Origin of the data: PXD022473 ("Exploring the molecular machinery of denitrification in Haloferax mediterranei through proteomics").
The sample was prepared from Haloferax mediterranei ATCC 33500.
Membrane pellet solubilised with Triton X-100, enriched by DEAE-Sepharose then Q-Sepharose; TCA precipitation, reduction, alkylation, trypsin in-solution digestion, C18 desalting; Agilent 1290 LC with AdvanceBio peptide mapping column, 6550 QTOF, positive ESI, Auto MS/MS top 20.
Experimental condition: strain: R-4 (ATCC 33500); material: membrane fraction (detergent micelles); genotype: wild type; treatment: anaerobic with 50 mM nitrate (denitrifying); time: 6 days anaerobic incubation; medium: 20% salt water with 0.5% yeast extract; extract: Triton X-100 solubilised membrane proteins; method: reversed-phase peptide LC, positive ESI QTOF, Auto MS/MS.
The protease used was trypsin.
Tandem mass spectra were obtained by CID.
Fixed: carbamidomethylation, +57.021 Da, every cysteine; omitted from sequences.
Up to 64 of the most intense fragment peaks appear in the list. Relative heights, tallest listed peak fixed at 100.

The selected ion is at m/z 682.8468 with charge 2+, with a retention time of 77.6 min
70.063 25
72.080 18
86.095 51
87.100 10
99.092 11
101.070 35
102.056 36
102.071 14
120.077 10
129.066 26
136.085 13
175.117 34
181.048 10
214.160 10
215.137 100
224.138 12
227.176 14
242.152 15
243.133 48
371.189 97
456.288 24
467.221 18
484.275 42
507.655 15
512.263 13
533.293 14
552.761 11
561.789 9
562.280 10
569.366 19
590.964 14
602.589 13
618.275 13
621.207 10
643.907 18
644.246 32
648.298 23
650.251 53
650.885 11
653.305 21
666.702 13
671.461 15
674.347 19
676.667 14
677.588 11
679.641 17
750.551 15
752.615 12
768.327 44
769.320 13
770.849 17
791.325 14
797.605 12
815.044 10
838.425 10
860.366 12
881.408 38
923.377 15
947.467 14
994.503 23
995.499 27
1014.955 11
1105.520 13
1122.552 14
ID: LEQILDWYER
Confidence: high
Modified residues: none
Elemental formula: C63H93N15O19
Precursor mass error: +1.3 ppm
Matched intensity: 46%
Observed mass: 1363.679 Da
Labelled peaks: 175.117 -> y1, 467.221 -> y3, 653.305 -> y4, 768.327 -> y5, 881.408 -> y6, 994.503 -> y7, 1122.552 -> y8, 561.789 -> y8++, 243.133 -> b2, 371.189 -> b3, 484.275 -> b4, 1105.520 -> y8-NH3, 215.137 -> a2, 227.176 -> int(IL), 86.095 -> immonium L/I, 101.070 -> immonium Q, 87.100 -> immonium L/I iso1, 995.499 -> y7 iso1